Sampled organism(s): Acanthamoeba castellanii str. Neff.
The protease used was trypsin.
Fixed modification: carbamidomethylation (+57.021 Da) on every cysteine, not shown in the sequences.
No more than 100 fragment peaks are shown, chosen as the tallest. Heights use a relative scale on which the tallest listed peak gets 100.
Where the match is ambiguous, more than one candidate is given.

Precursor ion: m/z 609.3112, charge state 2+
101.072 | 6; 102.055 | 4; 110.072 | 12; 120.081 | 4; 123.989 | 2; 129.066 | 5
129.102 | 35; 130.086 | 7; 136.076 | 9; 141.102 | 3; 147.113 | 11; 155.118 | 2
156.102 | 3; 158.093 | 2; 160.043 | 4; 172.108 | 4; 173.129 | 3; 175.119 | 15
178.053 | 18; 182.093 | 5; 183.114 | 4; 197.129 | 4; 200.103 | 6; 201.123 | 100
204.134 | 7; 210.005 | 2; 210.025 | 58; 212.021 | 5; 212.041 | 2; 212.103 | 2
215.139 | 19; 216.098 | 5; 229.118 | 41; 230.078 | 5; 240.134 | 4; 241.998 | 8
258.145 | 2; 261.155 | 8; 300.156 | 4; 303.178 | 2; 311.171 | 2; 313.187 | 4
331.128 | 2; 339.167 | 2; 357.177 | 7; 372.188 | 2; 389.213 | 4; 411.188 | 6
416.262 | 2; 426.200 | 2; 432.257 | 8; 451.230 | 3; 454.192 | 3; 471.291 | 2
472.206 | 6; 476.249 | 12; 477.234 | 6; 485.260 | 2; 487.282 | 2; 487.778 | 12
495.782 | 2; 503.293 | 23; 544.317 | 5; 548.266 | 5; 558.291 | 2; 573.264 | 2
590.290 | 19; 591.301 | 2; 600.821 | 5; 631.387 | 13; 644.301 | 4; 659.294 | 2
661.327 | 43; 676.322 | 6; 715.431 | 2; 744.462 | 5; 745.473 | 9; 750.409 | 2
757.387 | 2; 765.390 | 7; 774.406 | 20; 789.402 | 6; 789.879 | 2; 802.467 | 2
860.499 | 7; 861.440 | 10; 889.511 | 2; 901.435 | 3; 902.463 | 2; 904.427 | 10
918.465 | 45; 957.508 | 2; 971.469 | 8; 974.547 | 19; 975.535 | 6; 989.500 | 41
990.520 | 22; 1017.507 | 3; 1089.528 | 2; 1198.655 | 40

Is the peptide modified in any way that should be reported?
No modification to report.

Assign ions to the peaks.
147.11	y1
261.16	y2
389.21	y3
476.25	y4
590.29	y5
661.33	y6
774.41	y7
861.44	y8
918.47	y9
989.50	y10
229.12	b2
300.16	b3
357.18	b4
129.10	y1-H2O
130.09	y1-NH3
372.19	y3-NH3
573.26	y5-NH3
644.30	y6-NH3
757.39	y7-NH3
901.44	y9-NH3
339.17	b4-H2O
426.20	b5-H2O
201.12	a2
129.07	int. AG
216.10	int. SQ
240.13	int. GSL-H2O
258.15	int. GSL
101.07	imm Q

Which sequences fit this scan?
* DIAGSLANSQNK (confidence 99%)
Apparently also in the isolation window: QAIDIQASADGK, charge 2, m/z 608.81; its peaks: b2 200.10, y2 204.13, b3 313.19, y5 477.23, y6 548.27, y7 676.32